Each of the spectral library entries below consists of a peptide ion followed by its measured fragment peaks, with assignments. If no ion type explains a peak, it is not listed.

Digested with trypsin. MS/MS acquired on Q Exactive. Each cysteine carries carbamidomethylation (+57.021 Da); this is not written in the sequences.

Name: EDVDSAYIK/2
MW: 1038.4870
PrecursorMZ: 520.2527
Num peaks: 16
102.06 18 a1
129.10 68 y1-H2O
130.09 65 y1-NH3
136.08 76 immonium Y
147.11 100 y1
217.08 19 a2
227.07 24 b2-H2O
245.08 23 b2
256.09 44 int. DSA-H2O
260.20 50 y2
274.10 38 int. DSA
322.14 28 int. SAY
423.26 19 y3
437.17 23 int. DSAY
581.33 26 y5
696.35 55 y6
Probability correct: 99%

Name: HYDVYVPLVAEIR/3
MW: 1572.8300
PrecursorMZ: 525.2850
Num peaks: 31
110.07 18 immonium H
136.08 20 immonium Y
158.09 3 y1-NH3
171.11 3 int. VA
175.12 13 y1
183.15 28 int. PL-CO
201.09 2 int. AE
211.14 20 int. PL
271.18 5 y2-NH3
273.13 8 a2
288.20 27 y2
300.16 3 int. VAE
301.13 18 b2
310.21 4 int. VPL
378.17 5 int. YDV
381.25 3 int. PLVA
398.15 14 b3-H2O
416.16 23 b3
417.25 5 y3
487.23 10 a4
488.28 30 y4
510.30 4 int. PLVAE
515.23 43 b4
587.35 72 y5
650.29 20 a5
678.29 54 b5
700.44 39 y6
749.36 10 a6
777.36 31 b6
780.47 4 y7-NH3
797.49 100 y7
Probability correct: 99%

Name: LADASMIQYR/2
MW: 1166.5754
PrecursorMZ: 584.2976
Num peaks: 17
101.07 14 immonium Q
136.08 47 immonium Y
141.07 10 int. AS-H2O
157.13 56 a2
159.08 12 int. AS
175.12 35 y1
185.13 41 b2
187.07 23 int. AD
274.10 7 int. DAS
300.16 44 b3
466.24 13 y3
579.32 20 y4
710.37 32 y5
797.40 100 y6
868.43 44 y7
983.47 83 y8
1054.49 46 y9
Probability correct: 99%